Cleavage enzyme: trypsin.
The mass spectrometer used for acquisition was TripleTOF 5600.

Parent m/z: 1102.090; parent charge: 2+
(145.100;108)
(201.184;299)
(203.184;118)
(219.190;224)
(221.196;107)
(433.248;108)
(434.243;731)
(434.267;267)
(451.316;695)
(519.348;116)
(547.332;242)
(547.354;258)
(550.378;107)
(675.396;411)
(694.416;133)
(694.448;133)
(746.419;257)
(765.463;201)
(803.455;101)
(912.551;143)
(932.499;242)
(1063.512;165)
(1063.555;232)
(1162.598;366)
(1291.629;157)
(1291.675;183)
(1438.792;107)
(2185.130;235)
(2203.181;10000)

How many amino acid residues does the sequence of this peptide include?
Residue count: 15.

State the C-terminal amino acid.
K, that is, lysine.

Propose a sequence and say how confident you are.
#1 [iTRAQ8plex]-EIQAGEMVEFASGVK[iTRAQ8plex] [firm]

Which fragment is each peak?
451.316 is y1, 550.378 is y2, 694.448 is y4, 765.463 is y5, 912.551 is y6, 434.243 is b1, 547.332 is b2, 675.396 is b3, 746.419 is b4, 803.455 is b5, 932.499 is b6, 1063.555 is b7, 1162.598 is b8, 1291.629 is b9, 519.348 is a2, 2203.181 is p

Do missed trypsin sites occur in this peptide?
None.

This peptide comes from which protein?
ATP synthase subunit alpha (atp1, A0A8F2YUP9), residues 48 to 62; number of other genes with the same peptide: 1.

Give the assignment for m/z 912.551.
m/z 912.551 corresponds to y6, i.e. the last 6 residues (FASGVK), charge 1+.

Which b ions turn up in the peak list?
b1, b2, b3, b4, b5, b6, b7, b8 and b9.